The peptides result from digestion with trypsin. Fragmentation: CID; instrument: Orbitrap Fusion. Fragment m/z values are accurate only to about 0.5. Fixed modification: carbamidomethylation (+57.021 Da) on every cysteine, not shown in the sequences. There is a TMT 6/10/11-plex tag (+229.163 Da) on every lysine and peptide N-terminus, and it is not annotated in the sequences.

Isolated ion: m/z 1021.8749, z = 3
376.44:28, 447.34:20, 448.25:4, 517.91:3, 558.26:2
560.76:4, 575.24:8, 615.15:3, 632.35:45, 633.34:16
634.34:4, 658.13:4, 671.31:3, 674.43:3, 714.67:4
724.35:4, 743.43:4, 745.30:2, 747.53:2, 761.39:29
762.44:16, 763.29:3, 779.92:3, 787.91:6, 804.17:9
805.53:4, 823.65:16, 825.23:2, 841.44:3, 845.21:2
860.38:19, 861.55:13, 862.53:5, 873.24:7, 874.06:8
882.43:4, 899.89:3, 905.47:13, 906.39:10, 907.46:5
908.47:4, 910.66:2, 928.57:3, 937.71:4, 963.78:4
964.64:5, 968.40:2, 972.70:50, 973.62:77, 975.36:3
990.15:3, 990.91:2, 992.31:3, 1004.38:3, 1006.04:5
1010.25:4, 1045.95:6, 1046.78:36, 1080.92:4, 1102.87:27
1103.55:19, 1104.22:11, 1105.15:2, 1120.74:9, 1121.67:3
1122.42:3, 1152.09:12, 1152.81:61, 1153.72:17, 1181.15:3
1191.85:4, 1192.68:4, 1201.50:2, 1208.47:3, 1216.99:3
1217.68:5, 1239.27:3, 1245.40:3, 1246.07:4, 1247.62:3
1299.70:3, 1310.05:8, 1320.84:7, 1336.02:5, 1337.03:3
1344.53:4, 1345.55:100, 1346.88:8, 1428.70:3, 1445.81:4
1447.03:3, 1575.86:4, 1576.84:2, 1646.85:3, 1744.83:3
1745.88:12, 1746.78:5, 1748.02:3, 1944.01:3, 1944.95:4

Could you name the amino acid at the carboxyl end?
Residue: lysine (K).

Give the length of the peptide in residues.
Length: 24 residues.

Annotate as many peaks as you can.
376.44: y_1, 447.34: y_2, 575.24: y_3, 632.35: y_4, 761.39: y_5, 860.38: y_6, 973.62: y_7, 1120.74: y_8, 1191.85: y_9, 804.17: b_5, 905.47: b_6, 1445.81: b_11, 787.91: b_12^2+, 823.65: b_13^2+, 1744.83: b_14, 1944.01: b_16, 972.70: b_16^2+, 1102.87: b_18^2+, 1152.09: b_19^2+, 743.43: y_5-18, 1103.55: y_8-17, 1428.70: b_11-17, 448.25: y_2 M+1, 633.34: y_4 M+1, 762.44: y_5 M+1, 861.55: y_6 M+1, 1121.67: y_8 M+1, 1192.68: y_9 M+1, 1944.95: b_16 M+1

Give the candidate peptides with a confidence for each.
1) SPNEFTPDNTLEAVQAFLVEGQAK	99%

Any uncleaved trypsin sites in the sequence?
The peptide contains none.

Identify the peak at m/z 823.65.
m/z 823.65 = b_13^2+; the first 13 residues (SPNEFTPDNTLEA), charge 2+.

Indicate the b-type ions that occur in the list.
b5, b6, b11, b12, b13, b14, b16, b18 and b19.

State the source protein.
N-alpha-acetyltransferase 25 (PAPYR_5013, A0ABQ8UIZ6), residues 321 to 344.